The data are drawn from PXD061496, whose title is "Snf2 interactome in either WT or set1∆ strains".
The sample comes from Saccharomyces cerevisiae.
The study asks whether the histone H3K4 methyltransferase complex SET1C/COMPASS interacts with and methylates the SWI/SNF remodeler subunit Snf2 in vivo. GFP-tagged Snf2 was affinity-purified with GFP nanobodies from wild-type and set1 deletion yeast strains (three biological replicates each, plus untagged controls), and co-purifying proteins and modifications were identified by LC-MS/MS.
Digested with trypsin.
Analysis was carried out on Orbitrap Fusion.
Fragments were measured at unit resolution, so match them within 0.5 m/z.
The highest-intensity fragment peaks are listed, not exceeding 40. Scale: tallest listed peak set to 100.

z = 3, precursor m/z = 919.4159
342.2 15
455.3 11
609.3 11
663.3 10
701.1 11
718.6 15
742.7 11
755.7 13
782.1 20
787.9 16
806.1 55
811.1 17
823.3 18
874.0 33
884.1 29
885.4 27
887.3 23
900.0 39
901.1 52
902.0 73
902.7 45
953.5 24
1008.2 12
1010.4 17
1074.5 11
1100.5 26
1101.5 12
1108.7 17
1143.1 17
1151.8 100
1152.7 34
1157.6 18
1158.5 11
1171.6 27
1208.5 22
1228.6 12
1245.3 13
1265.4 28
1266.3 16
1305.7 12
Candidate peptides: no confident match
Measured neutral mass: 2755.226 Da